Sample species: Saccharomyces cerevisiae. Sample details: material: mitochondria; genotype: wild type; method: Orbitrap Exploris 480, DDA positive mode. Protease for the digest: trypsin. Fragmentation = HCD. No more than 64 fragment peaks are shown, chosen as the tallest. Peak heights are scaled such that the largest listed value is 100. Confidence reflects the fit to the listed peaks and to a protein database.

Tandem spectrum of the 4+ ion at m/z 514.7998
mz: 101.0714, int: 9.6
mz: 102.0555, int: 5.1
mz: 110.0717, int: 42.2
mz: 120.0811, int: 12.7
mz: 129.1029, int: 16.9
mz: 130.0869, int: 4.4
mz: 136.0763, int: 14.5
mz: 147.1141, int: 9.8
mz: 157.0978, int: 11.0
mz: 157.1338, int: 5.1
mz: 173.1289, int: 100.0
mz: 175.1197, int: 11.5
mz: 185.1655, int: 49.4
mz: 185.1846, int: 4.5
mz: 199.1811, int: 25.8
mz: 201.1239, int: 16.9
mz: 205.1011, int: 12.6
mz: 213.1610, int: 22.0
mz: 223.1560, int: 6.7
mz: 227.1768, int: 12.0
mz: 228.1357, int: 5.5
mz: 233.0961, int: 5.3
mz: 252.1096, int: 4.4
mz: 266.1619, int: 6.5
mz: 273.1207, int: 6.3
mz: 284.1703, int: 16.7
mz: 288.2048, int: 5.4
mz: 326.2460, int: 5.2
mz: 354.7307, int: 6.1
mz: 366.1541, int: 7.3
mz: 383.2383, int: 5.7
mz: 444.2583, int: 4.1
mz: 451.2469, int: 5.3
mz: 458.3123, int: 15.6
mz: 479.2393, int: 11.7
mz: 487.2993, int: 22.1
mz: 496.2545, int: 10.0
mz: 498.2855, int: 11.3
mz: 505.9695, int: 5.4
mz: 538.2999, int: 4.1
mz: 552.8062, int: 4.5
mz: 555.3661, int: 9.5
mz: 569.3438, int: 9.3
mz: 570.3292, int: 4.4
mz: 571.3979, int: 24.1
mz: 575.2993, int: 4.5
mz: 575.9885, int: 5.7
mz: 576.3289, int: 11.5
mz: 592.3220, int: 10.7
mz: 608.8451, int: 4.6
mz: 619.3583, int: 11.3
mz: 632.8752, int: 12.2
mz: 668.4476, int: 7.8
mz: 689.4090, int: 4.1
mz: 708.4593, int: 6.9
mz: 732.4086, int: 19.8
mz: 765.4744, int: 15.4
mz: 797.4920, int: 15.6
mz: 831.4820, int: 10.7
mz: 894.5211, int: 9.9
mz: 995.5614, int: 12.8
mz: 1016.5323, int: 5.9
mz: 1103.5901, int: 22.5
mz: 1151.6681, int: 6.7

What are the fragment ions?
102.06	imm(E)
110.07	imm(H)
129.10	internal-GV-CO
157.10	internal-GV
173.13	a2
175.12	y1
199.18	internal-LI-CO
201.12	b2
227.18	internal-LI
228.14	internal-IN
252.11	internal-NH
288.20	y2
354.73	y6²⁺
366.15	internal-NNH
383.24	y7²⁺
444.26	b8-H2O²⁺
458.31	y4
479.24	internal-INNH
498.29	y9²⁺
571.40	y5
576.33	y11²⁺
619.36	y17³⁺
632.88	y12²⁺
689.41	y13²⁺
708.46	y6
765.47	y7
894.52	y8
995.56	y9
1151.67	y11

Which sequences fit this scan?
  SLINNHIIGVTEGHLAVLR (very strong)
Likely also present: LVLLSGQVYTALHK [z=3] - y1 147.11, b2 213.16, y2 284.17, b3 326.25, y5 569.34, y6 732.41, y10 1103.59